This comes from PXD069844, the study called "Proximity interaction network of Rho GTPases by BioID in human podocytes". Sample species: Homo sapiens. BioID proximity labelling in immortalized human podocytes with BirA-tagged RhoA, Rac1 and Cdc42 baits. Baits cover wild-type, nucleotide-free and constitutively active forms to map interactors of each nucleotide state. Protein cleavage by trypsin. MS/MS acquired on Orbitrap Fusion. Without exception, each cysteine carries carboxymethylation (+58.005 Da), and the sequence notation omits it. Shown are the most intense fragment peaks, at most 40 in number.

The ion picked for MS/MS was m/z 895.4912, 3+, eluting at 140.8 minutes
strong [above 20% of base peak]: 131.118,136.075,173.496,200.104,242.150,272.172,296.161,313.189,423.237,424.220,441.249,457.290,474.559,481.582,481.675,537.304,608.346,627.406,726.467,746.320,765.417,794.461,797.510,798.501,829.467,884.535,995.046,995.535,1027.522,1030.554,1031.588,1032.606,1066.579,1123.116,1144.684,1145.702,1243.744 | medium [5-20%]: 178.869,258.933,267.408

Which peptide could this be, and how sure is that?
1. QALQLAACGLAGGSAAVLFSAVAVGKPR [99%]

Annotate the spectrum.
mz,ion
1031.588,y10
884.535,y9
1144.684,y11
313.189,b3
457.290,y4
424.220,b4-NH3
1243.744,y12
1030.554,y22 2+
242.150,internal LQ
726.467,y7
995.046,y21 2+
797.510,y8
537.304,b5-NH3
441.249,b4
272.172,y2
423.237,b4-H2O
200.104,b2
608.346,b6-NH3
296.161,b3-NH3
1027.522,b10
829.467,y18 2+